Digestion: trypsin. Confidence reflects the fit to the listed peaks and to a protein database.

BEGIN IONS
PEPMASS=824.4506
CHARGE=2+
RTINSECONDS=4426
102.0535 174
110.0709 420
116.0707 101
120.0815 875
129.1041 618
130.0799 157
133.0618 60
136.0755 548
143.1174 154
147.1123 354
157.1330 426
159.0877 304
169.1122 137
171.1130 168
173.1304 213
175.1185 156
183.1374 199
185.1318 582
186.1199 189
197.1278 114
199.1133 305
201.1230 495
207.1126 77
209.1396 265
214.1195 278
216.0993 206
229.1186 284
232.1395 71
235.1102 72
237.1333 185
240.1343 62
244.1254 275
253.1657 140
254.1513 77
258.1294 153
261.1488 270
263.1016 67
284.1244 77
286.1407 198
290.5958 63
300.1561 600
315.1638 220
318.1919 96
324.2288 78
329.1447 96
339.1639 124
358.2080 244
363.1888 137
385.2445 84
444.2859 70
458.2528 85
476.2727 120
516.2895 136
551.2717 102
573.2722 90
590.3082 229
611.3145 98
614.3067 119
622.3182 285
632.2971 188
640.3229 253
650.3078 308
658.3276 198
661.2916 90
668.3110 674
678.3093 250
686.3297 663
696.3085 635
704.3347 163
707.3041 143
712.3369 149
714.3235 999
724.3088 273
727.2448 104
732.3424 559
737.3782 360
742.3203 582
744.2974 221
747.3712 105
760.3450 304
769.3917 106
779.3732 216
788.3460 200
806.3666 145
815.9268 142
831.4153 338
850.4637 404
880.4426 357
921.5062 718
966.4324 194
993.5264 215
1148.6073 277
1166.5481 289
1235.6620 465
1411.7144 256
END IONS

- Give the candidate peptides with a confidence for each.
  ALDLSNLALFNLSEK
Posterior probability: 0.99

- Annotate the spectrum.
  {"immonium E": 102.05, "immonium F": 120.08, "y1": 147.11, "a2": 157.13, "b2": 185.13, "b3": 300.16, "LSN internal": 315.16, "y3": 363.19, "y4-18": 458.25, "y4": 476.27, "y5": 590.31, "b6": 614.31, "y6": 737.38, "prec-17^2": 815.93, "y7": 850.46, "y8": 921.51, "y11": 1235.66}

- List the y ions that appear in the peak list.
  y1, y3, y4, y5, y6, y7, y8 and y11.

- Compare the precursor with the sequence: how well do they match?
  Theoretical m/z 824.4512; mass error -0.8 ppm.

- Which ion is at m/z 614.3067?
  The ion observed at m/z 614.3067 is b6. It represents the first 6 residues (ALDLSN), charge 1+.

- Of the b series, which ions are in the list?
  b2, b3 and b6.